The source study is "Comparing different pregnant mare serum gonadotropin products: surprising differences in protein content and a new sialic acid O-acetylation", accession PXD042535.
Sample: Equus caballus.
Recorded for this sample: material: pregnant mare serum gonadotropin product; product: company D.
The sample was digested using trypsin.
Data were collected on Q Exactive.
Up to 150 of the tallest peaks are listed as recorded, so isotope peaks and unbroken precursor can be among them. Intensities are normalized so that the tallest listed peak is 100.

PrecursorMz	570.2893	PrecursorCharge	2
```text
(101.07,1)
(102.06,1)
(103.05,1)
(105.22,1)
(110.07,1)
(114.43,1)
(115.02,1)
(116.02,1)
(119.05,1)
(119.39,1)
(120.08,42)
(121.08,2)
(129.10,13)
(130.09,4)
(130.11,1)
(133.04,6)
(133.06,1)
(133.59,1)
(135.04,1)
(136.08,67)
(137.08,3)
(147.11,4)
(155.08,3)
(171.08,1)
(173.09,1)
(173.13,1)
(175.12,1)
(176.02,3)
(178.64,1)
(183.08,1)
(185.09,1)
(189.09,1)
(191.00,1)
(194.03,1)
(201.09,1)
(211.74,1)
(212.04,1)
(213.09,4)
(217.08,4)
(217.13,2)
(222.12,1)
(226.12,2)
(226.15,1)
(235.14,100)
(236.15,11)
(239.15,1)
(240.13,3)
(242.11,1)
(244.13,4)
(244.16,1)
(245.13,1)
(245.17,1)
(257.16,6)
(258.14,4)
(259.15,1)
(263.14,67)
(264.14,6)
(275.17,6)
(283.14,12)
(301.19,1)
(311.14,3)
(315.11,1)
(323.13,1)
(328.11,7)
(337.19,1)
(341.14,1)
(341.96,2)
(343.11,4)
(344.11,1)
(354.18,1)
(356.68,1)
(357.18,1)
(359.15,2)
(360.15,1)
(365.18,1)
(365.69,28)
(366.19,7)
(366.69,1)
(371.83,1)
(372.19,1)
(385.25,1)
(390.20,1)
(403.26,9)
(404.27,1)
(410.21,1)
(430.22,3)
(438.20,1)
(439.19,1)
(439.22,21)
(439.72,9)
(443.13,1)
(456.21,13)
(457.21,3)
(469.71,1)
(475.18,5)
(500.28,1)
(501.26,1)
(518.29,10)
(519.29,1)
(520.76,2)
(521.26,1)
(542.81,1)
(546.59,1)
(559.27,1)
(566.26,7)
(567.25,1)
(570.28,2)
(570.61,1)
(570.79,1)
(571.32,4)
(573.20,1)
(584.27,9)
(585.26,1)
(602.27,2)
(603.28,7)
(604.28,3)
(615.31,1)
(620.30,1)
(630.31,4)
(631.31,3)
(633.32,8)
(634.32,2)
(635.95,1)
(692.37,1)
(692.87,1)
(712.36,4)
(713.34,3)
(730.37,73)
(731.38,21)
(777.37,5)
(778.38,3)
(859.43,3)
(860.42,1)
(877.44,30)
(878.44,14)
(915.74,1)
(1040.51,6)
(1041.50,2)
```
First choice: VYFPDDKQK
Assignment confidence: 0.99
Mass error: -1.6 ppm; Matched intensity: 86%; Protein: Lipocalin/cytosolic fatty-acid binding domain-containing protein (LOC100050100, A0A9L0RPN5); Taxon: Equus caballus; Neutral mass: 1138.564 Da; Residues whose order the peaks leave open: none
Peak assignments: y1 at 147.11; y2 at 275.17; y3 at 403.26; y4 at 518.29; y5 at 633.32; y6 at 730.37; y6 2+ at 365.69; y7 at 877.44; y7 2+ at 439.22; y8 at 1040.51; y8 2+ at 520.76; b2 at 263.14; b3 at 410.21; y1-H2O at 129.10; y1-NH3 at 130.09; y2-H2O at 257.16; y2-NH3 at 258.14; y3-H2O at 385.25; y4-H2O at 500.28; y4-NH3 at 501.26; y5-H2O at 615.31; y6-H2O at 712.36; y6-NH3 at 713.34; y6-H2O 2+ at 356.68; y6-NH3 2+ at 357.18; y7-H2O at 859.43; b2-H2O at 245.13; a2 at 235.14; precursor 2+ at 570.28; internal-PD-CO at 185.09; internal-PD at 213.09; internal-DK at 244.13; internal-YF-CO at 283.14; internal-YF at 311.14; internal-PDD at 328.11; internal-DDK at 359.15; internal-FPD at 360.15; internal-DKQ at 372.19; internal-PDDK at 456.21; internal-FPDD at 475.18; internal-PDDKQ at 584.27; imm(Q) at 101.07; imm(F) at 120.08; imm(Y) at 136.08; imm(F) iso1 at 121.08; y1-H2O iso1 at 130.11; imm(Y) iso1 at 137.08; a2 iso1 at 236.15; y2-NH3 iso1 at 259.15; b2 iso1 at 264.14; y6 2+ iso1 at 366.19; y6 2+ iso2 at 366.69; y3 iso1 at 404.27; y7 2+ iso1 at 439.72; internal-PDDK iso1 at 457.21; y4 iso1 at 519.29; y8 2+ iso1 at 521.26; precursor 2+ iso1 at 570.79; internal-PDDKQ iso1 at 585.26; y5 iso1 at 634.32; y6 iso1 at 731.38; y7-H2O iso1 at 860.42; y7 iso1 at 878.44; y8 iso1 at 1041.50